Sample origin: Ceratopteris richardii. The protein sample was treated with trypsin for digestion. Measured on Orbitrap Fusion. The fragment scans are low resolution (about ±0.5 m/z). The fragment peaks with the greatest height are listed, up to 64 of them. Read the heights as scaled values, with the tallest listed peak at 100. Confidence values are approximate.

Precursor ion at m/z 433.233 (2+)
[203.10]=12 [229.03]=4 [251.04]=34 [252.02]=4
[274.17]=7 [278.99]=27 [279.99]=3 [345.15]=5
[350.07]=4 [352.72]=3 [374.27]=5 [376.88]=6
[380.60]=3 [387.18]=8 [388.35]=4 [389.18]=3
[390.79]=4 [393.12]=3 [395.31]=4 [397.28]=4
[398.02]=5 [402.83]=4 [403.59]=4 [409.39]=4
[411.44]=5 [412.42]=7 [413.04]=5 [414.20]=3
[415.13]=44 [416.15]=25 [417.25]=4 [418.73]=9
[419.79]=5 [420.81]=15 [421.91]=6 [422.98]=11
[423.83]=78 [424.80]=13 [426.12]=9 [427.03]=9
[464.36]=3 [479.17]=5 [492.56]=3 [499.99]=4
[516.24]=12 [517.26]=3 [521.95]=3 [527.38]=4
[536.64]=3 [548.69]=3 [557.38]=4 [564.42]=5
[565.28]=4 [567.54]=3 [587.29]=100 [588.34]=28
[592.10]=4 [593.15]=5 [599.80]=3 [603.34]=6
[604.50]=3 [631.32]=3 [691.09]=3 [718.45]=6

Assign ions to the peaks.
y(2) +VR 274.17, y(3) +L 387.18, y(4) +E 516.24, y(5) +A 587.29, b(2) +FM 278.99, b(3) +A 350.07, b(4) +E 479.17, a(2) 251.04, parent-H2O²⁺ 423.83, y(4) iso1 517.26, y(5) iso1 588.34

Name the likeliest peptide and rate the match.
FMAELVR
Reliability: 0.99
Next best: n/a

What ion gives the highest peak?
m/z 587.29 is assigned as y(5), that is, the last 5 residues (AELVR), charge 1+.